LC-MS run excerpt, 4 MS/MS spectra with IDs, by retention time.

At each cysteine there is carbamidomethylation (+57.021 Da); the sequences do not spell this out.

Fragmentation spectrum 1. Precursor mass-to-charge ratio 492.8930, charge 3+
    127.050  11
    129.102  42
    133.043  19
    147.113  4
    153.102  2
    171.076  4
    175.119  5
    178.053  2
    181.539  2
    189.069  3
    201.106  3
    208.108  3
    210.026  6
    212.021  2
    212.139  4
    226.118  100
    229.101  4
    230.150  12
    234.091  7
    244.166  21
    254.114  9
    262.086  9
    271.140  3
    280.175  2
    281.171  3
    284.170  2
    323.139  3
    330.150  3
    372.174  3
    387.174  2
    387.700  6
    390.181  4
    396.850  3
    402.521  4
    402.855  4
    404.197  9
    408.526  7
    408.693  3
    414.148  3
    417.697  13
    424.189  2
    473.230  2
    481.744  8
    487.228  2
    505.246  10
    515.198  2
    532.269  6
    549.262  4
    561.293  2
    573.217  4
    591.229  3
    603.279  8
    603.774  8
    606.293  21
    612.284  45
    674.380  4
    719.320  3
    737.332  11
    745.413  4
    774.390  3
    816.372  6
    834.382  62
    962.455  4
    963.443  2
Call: D[Dehydrated]GVCTKPMTTCPK
Confidence in the match: 0.85
Next best: something else [0.15]
Chemical formula: C60H101N17O20S3
Assigned peaks: a3 226.118; y7 834.382; y10^2 612.284; y1-H2O 129.102; y5 606.293; y2 244.166; immonium C(cam) 133.043; y7^2 417.697; int(TK) 230.150; a2 127.050; y6 737.332; y4 505.246; y3 404.197; b3 254.114; int(CT) 262.086; y10-NH3^2 603.774; y10-H2O^2 603.279; y8^2 481.744; y10^3 408.526; int(CT-CO) 234.091; y9^2 532.269; y7-H2O 816.372; y1 147.113; int(CTK) 390.181; int(TK-H2O) 212.139; int(PM) 229.101; y6-H2O 719.320; int(PMTTC) 591.229; int(PM-CO) 201.106; int(CTK-H2O) 372.174; b4 414.148; int(PMT) 330.150; y7-H2O^2 408.693; b5 515.198; y8-NH3^2 473.230; y3-NH3 387.174

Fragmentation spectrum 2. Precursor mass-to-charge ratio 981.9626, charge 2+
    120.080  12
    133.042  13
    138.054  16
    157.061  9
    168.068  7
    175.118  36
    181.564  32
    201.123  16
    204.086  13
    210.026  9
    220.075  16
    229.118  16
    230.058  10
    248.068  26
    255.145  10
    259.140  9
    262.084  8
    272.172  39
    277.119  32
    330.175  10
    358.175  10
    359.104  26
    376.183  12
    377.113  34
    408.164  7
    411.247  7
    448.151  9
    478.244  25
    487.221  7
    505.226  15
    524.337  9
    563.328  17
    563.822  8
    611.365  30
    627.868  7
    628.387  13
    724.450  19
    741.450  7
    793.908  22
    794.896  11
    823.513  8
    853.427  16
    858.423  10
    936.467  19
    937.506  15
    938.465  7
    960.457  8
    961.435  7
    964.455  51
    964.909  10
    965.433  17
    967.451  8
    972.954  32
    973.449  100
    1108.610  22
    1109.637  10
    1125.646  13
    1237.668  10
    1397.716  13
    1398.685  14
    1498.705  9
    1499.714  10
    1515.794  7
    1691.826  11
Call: CSEATCEGNNVISLRPR
Confidence in the match: 0.90
Next best: n/a
Chemical formula: C77H131N27O29S2
Cleavage: one end was not made by the enzyme
Assigned peaks: precursor-NH3^2 973.449; y2 272.172; y1 175.118; b3 377.113; precursor-H2O^2 972.954; y5-NH3 611.365; b2 248.068; b3-H2O 359.104; y10-NH3 1108.610; y14^2 793.908; y6-NH3 724.450; y10^2 563.328; a2 220.075; int(IS) 201.123; y5 628.387; y12-NH3 1397.716; a1 133.042; y10 1125.646; b2-H2O 230.058; y11-NH3 1237.668; y2-NH3 255.145; y15^2 858.423; b4 448.151; y4-NH3 524.337; int(TC) 262.084; y7-NH3 823.513; y3-NH3 411.247; y13 1515.794

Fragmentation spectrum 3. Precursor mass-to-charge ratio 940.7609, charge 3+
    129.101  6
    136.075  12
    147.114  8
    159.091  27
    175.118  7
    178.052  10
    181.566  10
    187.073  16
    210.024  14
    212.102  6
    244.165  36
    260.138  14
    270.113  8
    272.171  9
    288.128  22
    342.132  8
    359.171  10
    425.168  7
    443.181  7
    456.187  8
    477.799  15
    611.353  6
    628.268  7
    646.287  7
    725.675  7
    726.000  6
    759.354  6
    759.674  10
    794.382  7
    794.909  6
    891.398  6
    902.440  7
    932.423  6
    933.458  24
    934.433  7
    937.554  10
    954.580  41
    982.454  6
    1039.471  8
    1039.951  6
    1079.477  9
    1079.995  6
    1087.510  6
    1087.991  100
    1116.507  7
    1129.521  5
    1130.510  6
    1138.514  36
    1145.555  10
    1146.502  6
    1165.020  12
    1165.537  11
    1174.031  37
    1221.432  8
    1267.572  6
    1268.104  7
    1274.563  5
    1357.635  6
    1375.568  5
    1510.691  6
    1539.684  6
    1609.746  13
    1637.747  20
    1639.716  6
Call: GETWATPNCSEATCEGN[Deamidated]NVISLRPR
Confidence in the match: 0.90
Next best: n/a
Chemical formula: C115H182N36O43S2
Assigned peaks: y19^2 1087.991; y8 954.580; y21^2 1174.031; y20^2 1138.514; immonium W 159.091; b2 187.073; y8^2 477.799; y21-H2O^2 1165.020; y21-NH3^2 1165.537; y8-NH3 937.554; int(TWA) 359.171; y19-NH3^2 1079.477; y2 272.171; b4-H2O 456.187; y18^2 1039.471; b3-H2O 270.113; y16^2 902.440; b6-H2O 628.268; y1 175.118; b6 646.287; y17^2 982.454; y5-NH3 611.353; int(PN) 212.102; y20-H2O^2 1129.521

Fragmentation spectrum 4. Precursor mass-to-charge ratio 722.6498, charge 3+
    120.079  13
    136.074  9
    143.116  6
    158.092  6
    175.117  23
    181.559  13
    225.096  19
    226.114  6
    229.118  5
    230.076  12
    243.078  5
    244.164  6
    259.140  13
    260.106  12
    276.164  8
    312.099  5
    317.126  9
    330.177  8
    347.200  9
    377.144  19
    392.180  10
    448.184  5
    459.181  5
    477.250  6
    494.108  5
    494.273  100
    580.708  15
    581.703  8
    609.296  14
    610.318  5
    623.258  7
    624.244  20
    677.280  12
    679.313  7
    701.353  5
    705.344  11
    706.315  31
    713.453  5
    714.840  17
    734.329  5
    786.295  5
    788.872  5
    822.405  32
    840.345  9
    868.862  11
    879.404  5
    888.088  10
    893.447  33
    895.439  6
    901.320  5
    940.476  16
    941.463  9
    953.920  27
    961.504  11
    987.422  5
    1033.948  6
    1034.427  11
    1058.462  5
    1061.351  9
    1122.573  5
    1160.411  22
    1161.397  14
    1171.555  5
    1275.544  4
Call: VCGLCGNFDDIAVNDFATR, carrying a sodium ion in place of a proton (+21.982 Da) at an undetermined site
Confidence in the match: 0.90
Next best: n/a
Assigned peaks: y4 494.273; y8 893.447; y7 822.405; y6-NH3 706.315; y17^2 953.920; y1 175.117; b10 1160.411; int(NDF) 377.144; y5 609.296; immonium F 120.079; y2-NH3 259.140; int(ND) 230.076; b2 260.106; y6-H2O 705.344; y15^2 868.862; b3 317.126; y3 347.200; y3-NH3 330.177; y2 276.164; y1-NH3 158.092; y18^2 1033.948; y4-NH3 477.250; int(DI) 229.118

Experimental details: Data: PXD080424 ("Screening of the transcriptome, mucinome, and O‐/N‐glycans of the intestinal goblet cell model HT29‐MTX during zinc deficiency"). Sample origin: Homo sapiens. Proteins were cut into peptides with trypsin. The measurements used Orbitrap Eclipse as the mass spectrometer and HCD for fragmentation.